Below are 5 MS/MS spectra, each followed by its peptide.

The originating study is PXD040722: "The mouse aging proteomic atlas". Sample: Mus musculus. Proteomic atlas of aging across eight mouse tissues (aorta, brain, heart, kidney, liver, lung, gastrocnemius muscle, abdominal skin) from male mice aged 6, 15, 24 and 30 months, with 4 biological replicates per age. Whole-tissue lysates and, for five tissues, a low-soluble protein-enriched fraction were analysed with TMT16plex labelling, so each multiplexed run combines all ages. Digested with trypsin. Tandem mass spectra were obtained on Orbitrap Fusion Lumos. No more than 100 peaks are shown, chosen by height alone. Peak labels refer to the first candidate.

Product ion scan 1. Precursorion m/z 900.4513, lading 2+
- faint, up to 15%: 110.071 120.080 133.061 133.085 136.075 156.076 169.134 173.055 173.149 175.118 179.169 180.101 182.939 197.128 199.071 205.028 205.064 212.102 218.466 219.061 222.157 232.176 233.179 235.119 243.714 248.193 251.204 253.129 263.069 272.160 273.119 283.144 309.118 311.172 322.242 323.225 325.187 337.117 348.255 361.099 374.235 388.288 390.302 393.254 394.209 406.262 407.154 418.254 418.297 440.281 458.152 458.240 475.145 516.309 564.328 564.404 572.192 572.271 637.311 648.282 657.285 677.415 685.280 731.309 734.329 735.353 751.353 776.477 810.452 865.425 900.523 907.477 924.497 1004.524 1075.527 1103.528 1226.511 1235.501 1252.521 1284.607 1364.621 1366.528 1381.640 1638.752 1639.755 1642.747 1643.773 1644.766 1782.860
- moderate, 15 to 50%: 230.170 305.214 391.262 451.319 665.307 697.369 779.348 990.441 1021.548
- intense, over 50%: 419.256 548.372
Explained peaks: 451.319 y1 +K[+304.2071], 548.372 y2 +P, 697.369 y3 +C[+45.9877], 810.452 y4 +L, 924.497 y5 +N, 1021.548 y6 +P, 1381.640 y9 +PC[+45.9877]N, 419.256 b1 +[+304.2071]-N, 516.309 b2 +P, 665.307 b3 +C[+45.9877], 779.348 b4 +N, 990.441 b6 +PN, 1103.528 b7 +L, 1252.521 b8 +C[+45.9877], 1004.524 y6-NH3, 1364.621 y9-NH3, 648.282 b3-NH3, 1235.501 b8-NH3, 391.262 a1, 637.311 a3, 751.353 a4, 1075.527 a7, 212.102 int(NP), 325.187 int(PNL), 361.099 int(PC[+45.9877]N), 458.152 int(PC[+45.9877]NP), 475.145 int(C[+45.9877]NPN), 572.192 int(PC[+45.9877]NPN), 685.280 int(PC[+45.9877]NPNL), 305.214 whole tag
ID: [+304.2071]-NPC[+45.9877]NPNLC[+45.9877]PK[+304.2071]
Confidence: 90%
Protein: Reversion-inducing cysteine-rich protein with Kazal motifs (Reck, Q9Z0J1)
Position in protein: 675-684
Neutral mass: 1798.888 Da

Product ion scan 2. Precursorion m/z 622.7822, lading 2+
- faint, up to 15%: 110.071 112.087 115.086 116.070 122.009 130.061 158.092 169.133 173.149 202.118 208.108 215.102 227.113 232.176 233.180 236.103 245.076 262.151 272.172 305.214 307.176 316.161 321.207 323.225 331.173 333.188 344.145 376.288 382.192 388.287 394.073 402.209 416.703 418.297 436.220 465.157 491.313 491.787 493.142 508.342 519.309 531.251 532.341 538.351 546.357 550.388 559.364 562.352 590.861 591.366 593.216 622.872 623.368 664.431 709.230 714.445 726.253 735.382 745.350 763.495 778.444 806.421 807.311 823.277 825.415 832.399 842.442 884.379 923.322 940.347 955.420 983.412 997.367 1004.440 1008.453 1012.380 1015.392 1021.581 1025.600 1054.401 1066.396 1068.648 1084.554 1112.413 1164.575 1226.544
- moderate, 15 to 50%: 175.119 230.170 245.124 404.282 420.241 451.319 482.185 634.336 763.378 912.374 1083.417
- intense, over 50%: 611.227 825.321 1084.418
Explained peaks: 175.119 y1 +R, 262.151 y2 +S, 333.188 y3 +A, 482.185 y4 +C[+45.9877], 611.227 y5 +E, 726.253 y6 +D, 825.321 y7 +V, 420.241 b1 +[+304.2071]-D, 519.309 b2 +V, 634.336 b3 +D, 763.378 b4 +E, 912.374 b5 +C[+45.9877], 983.412 b6 +A, 158.092 y1-NH3, 245.124 y2-NH3, 316.161 y3-NH3, 465.157 y4-NH3, 593.216 y5-H2O, 709.230 y6-NH3, 807.311 y7-H2O, 491.313 a2, 735.382 a4, 884.379 a5, 955.420 a6, 215.102 int(VD), 245.076 int(DE), 344.145 int(VDE), 394.073 int(DEC[+45.9877]), 493.142 int(VDEC[+45.9877]), 112.087 immonium R-NH3, 305.214 whole tag
ID: [+304.2071]-DVDEC[+45.9877]ASR
Confidence: 90%
Protein: Latent-transforming growth factor beta-binding protein 2 (Ltbp2, O08999)
Position in protein: 1042-1049
Neutral mass: 1243.550 Da

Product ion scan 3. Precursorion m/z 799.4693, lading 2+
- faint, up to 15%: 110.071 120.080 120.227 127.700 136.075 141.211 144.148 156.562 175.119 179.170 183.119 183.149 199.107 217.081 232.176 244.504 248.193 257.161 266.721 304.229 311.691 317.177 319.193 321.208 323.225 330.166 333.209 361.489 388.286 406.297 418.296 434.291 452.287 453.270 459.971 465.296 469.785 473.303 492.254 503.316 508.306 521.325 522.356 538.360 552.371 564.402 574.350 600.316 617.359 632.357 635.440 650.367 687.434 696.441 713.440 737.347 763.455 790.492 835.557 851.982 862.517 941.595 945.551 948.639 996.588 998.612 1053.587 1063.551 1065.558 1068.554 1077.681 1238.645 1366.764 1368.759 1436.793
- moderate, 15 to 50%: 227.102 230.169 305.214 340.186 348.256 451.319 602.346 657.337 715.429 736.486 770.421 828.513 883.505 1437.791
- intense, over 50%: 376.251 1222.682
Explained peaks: 451.319 y1 +K[+304.2071], 600.316 y2 +C[+45.9877], 657.337 y3 +G, 770.421 y4 +L, 883.505 y5 +L, 996.588 y6 +I, 1222.682 y8 +PE, 376.251 b1 +[+304.2071]-A, 473.303 b2 +P, 602.346 b3 +E, 715.429 b4 +I, 828.513 b5 +L, 941.595 b6 +L, 998.612 b7 +G, 434.291 y1-NH3, 348.256 a1, 574.350 a3, 687.434 a4, 199.107 int(PE-CO), 227.102 int(PE), 340.186 int(PEI), 453.270 int(PEIL), 305.214 whole tag
ID: [+304.2071]-APEILLGC[+45.9877]K[+304.2071]
Confidence: 90%
Protein: Cyclin-dependent kinase 2 (Cdk2, P97377)
Position in protein: 170-178
Neutral mass: 1596.924 Da

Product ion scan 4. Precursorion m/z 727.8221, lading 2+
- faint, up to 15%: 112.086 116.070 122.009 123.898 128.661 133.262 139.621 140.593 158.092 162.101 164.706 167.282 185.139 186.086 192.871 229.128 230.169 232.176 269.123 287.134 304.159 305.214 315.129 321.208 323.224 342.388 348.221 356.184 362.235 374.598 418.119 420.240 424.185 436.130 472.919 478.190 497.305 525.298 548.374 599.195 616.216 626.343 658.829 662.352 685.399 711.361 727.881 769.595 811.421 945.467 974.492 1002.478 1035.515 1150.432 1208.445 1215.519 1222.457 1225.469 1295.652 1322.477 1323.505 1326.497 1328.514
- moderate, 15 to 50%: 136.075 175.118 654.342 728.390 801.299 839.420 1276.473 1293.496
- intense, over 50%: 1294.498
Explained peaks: 175.118 y1 +R, 304.159 y2 +E, 616.216 y4 +YC[+45.9877], 801.299 y6 +GQ, 362.235 b1 +[+304.2071]-G, 525.298 b2 +Y, 654.342 b3 +E, 711.361 b4 +G, 839.420 b5 +Q, 1002.478 b6 +Y, 158.092 y1-NH3, 287.134 y2-NH3, 436.130 y3-NH3, 599.195 y4-NH3, 497.305 a2, 626.343 a3, 811.421 a5, 974.492 a6, 315.129 int(EGQ), 478.190 int(YEGQ), 112.086 immonium R-NH3, 136.075 immonium Y, 305.214 whole tag
ID: [+304.2071]-GYEGQYC[+45.9877]ER
Confidence: 90%
Neutral mass: 1453.630 Da

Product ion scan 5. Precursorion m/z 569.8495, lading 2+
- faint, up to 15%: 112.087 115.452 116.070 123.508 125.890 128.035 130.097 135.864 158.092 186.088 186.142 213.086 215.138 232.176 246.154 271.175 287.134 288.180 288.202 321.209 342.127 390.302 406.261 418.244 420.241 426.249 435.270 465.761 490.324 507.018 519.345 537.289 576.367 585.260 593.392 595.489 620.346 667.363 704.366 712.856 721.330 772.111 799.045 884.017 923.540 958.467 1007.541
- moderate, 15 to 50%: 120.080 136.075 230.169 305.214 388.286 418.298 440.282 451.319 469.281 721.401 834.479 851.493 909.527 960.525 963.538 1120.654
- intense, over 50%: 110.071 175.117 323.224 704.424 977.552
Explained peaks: 175.117 y1 +R, 288.202 y2 +I, 435.270 y3 +F, 620.346 y5 +GQ, 721.401 y6 +T, 418.298 b1 +[TMTpro]-L, 519.345 b2 +T, 576.367 b3 +G, 704.424 b4 +Q, 851.493 b5 +F, 158.092 y1-NH3, 271.175 y2-NH3, 418.244 y3-NH3, 704.366 y6-NH3, 390.302 a1, 287.134 int(TGQ), 112.087 immonium R-NH3, 120.080 immonium F, 305.214 whole tag
ID: [TMTpro]-LTGQFIR
Confidence: 98%
Protein: Kinesin-like protein KIF1C (Kif1c, O35071)
Position in protein: 534-540
Neutral mass: 1137.684 Da
Residues the ladder does not order: none